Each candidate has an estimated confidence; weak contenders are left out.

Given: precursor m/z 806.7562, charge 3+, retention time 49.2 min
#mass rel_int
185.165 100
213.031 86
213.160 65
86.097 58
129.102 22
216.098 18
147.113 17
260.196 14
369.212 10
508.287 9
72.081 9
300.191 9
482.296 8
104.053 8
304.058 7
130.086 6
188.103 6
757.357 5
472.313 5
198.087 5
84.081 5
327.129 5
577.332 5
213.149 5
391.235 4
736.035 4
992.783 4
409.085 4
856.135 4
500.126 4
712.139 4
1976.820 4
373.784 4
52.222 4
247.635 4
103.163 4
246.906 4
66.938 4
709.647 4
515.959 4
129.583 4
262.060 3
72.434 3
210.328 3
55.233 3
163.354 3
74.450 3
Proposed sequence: IVSSIEQKEESKGNEAQVAMIK
How sure: tentative, 60%
Also possible: nothing close
Precursor neutral mass: 2417.247 Da
Explained peaks:
Imm-V	72.081
Imm-K-NH3	84.081
Imm-L/I	86.097
Imm-M	104.053
y1-H2O+	129.102
y1-NH3+	130.086
y1+	147.113
a2+	185.165
b2+	213.160
y2+	260.196
b3+	300.191
b4-H2O+	369.212
y3+	391.235
b5-H2O+	482.296
y20+++	736.035

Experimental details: organism=Cryptococcus neoformans VNI. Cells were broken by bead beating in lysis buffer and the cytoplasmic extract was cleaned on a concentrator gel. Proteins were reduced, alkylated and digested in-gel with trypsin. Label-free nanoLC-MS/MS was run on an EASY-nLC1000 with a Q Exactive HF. Recorded for this sample: strain: clinical isolate 2807 (VNI); material: cytoplasmic protein extract of yeast cells; medium: minimal medium. The digestion used trypsin. Data acquired on Q Exactive HF.